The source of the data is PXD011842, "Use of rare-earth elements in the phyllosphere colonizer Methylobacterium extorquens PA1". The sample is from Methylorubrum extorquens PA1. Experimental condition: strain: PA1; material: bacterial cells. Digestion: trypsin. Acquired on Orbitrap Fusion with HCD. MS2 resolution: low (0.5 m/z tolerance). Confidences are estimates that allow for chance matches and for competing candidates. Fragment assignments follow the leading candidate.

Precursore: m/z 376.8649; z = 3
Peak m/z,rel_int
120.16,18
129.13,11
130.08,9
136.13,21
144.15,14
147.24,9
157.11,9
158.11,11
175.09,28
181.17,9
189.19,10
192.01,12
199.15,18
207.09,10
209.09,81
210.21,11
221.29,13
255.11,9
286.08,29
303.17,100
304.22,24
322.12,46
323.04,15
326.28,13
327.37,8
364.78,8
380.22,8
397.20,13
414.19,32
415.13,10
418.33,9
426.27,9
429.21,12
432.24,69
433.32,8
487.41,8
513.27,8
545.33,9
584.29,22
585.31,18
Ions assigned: 120.16 -> Imm-F, 157.11 -> y1-H2O, 158.11 -> y1-NH3, 175.09 -> y1, 181.17 -> a2, 209.09 -> b2, 303.17 -> y2, 322.12 -> b3, 414.19 -> b7²⁺ or y3-H2O, 432.24 -> y3, 433.32 -> y3+i, 545.33 -> y4, 584.29 -> b5
Suggested sequence: AHLFDLEQR, near certain
Mods: none; Chemical formula: C50H77N15O15; Calculated monoisotopic mass: 1127.5724 Da; Precursor error: +0.5 ppm; Matched intensity: 56%; Organism: Methylorubrum extorquens